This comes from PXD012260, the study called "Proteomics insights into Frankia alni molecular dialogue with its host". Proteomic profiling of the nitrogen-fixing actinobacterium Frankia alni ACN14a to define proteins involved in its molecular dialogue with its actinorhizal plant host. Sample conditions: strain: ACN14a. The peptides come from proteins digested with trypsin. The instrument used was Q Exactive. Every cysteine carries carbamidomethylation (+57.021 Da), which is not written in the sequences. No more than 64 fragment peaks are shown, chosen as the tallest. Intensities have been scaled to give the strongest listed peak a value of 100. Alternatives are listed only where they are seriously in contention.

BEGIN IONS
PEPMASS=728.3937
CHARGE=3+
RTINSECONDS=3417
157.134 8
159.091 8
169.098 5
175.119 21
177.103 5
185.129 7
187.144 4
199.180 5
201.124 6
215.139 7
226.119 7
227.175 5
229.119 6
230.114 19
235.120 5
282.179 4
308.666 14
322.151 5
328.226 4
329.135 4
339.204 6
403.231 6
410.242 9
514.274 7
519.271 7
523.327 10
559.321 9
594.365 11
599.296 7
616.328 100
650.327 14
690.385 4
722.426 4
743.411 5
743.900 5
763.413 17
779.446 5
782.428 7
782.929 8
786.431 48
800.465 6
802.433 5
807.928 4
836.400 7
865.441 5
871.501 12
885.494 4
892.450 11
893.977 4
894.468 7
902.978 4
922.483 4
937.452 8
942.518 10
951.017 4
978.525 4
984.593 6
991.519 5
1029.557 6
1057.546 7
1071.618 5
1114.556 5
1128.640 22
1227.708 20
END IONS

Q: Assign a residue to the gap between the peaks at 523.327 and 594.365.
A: Spacing 71.038 -> alanine (A), residue mass 71.037.

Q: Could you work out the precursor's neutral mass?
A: The m/z less the proton mass (1.00728), all multiplied by 3, is 2182.159 Da.

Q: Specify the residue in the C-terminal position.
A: That is arginine (R).

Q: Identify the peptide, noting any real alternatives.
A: ALPAGLALAGAGYDGVGIPACIR
Estimated probability: 99%
Other contenders: none

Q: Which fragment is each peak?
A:
m/z 616.328: y5
m/z 786.431: y7
m/z 175.119: y1
m/z 308.666: y5^2+
m/z 594.365: b7
m/z 942.518: y9
m/z 523.327: b6
m/z 410.242: b5
m/z 157.134: a2
m/z 1057.546: y10
m/z 226.119: int. PAG
m/z 599.296: y5-NH3
m/z 519.271: y4
m/z 185.129: b2
m/z 339.204: int. LPAG
m/z 169.098: int. PA
m/z 991.519: y21-NH3^2+
m/z 282.179: b3
m/z 885.494: y8

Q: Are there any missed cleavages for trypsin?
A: The peptide contains none.